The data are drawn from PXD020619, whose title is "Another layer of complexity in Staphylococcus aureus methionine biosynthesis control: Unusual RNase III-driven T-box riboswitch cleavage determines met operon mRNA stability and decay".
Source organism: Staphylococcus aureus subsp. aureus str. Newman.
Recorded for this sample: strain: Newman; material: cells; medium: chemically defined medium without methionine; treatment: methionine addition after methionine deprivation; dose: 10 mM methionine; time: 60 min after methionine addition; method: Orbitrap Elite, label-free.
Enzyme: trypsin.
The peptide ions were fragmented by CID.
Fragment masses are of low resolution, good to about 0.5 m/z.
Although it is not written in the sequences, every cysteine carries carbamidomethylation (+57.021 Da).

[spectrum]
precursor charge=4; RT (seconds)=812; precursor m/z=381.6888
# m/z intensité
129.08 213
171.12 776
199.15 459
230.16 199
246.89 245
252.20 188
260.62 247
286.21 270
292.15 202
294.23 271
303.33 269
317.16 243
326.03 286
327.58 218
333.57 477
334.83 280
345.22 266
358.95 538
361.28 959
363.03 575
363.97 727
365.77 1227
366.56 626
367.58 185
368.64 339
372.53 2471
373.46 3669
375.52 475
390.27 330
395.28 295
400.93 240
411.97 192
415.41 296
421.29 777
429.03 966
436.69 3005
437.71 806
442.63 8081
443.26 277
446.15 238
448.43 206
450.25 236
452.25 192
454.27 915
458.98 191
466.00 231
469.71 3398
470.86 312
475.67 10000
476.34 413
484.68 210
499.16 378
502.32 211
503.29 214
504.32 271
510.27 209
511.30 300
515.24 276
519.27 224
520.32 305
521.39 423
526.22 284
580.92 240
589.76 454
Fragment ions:
* 199.15 = b2
* 294.23 = y2
* 395.28 = y3
* 442.63 = b8^2+ or y11^3+
* 454.27 = b12-18^3+ or b12-17^3+
* 475.67 = y12^3+
* 526.22 = y4
ID: VVM[+15.9949]HTNKGDMTFK
Match confidence: 0.95
Competing matches: none
Calculated monoisotopic mass: 1522.7272 Da
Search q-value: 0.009
From protein: Putative peptidyl-prolyl cis-trans isomerase (SAV0954, Q99VD4)
Species: Staphylococcus aureus
Precursor neutral mass: 1522.726 Da
Order taken from the database: M3-D9, F12-K13